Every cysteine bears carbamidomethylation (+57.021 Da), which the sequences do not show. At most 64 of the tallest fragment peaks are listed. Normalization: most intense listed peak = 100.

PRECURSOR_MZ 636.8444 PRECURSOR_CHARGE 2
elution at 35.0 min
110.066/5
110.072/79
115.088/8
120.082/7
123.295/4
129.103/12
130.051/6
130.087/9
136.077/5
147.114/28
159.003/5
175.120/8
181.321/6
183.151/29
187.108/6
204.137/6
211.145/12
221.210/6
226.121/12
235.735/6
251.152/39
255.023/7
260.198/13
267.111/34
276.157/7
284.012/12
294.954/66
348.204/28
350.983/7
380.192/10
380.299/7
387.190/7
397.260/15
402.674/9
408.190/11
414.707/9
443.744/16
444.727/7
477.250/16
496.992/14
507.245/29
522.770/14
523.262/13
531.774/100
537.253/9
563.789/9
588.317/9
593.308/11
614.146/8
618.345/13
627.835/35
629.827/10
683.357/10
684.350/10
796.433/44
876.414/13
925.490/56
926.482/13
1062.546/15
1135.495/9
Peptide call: PLHEINGDHLK (99%)
Modifications: none; Matched intensity: 66%; Bonds covered: 8 of 10; Protein match: Glypican-4 (GPC4, O75487); Species: Homo sapiens; Precursor neutral mass: 1271.674 Da; Order taken from the database: N6-D8
Peak annotations:
Imm-H	110.072
y1-H2O	129.103
y1-NH3	130.087
y1	147.114
a2	183.151
b2	211.145
int LH	251.152
y2	260.198
int HE	267.111
y5-H2O++	276.157
b3	348.204
y3	397.260
b4	477.250
b9++	507.245
y9-H2O++	522.770
y9-NH3++	523.262
y9++	531.774
b10++	563.789
y10++	588.317
precursor-H2O++	627.835
y6	683.357
y7	796.433
b8	876.414
y8	925.490
y9	1062.546

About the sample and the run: Sample organism: Homo sapiens. MS/MS fragmentation: HCD.